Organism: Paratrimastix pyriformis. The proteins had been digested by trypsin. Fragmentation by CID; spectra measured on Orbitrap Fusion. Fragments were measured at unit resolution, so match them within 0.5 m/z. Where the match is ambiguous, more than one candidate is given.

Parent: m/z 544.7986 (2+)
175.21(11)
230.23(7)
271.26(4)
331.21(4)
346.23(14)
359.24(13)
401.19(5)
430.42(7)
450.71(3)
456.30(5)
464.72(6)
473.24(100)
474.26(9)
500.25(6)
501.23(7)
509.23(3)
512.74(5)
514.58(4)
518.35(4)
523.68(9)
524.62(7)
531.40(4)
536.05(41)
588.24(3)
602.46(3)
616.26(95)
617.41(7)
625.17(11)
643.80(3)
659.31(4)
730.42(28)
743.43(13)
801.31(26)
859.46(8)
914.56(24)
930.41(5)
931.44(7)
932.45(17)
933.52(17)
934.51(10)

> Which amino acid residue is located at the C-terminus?
Arginine, written R.

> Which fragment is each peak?
175.21 = y1, 271.26 = y2-NH3, 331.21 = a1, 359.24 = b1 or y3, 430.42 = b2, 456.30 = y4-NH3, 473.24 = y4, 474.26 = y4 isotope, 501.23 = b3, 536.05 = parent-H2O²⁺, 588.24 = y5, 616.26 = b4, 617.41 = b4 isotope, 659.31 = y6, 730.42 = y7 or b5, 801.31 = b6, 914.56 = b7

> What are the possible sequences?
[+229.1629]-EAADNALR
Probability: 99%

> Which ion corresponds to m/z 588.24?
The ion y5 gives the peak at m/z 588.24; it corresponds to the last 5 residues (DNALR), charge 1+.

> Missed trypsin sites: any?
It has none.